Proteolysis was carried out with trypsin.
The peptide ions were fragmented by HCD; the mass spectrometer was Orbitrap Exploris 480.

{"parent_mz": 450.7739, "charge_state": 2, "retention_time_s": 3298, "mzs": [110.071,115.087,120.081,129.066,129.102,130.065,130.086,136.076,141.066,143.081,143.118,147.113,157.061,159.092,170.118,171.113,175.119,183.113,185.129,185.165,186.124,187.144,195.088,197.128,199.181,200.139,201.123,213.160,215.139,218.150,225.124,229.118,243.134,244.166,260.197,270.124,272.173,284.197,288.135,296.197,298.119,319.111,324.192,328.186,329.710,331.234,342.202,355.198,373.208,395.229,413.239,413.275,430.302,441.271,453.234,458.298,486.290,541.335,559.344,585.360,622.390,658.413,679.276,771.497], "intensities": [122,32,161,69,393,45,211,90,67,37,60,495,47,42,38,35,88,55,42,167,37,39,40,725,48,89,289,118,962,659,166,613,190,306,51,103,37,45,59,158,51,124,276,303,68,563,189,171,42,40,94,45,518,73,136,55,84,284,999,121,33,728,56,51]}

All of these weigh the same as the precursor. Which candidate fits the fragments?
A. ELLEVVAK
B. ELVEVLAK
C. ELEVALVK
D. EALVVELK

ELVEVLAK, option B. The matched b and y ions number 6 for A, 10 for B, 6 for C and 4 for D.

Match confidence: 0.99
Explained peaks:
ion	m/z
y1	147.11
y2	218.15
y3	331.23
y4	430.30
y5	559.34
y6	658.41
y6(2+)	329.71
y7	771.50
b2	243.13
b3	342.20
y1-18	129.10
y1-17	130.09
y2-18	200.14
y2-17	201.12
y4-17	413.28
y5-18	541.34
b2-18	225.12
b3-18	324.19
b4-18	453.23
a2	215.14
internal-LA	185.13
internal-LV-28	185.17
internal-LV	213.16
internal-VE	229.12
internal-VLA	284.20
internal-VEV	328.19
internal-EVLA	413.24
internal-LVEV	441.27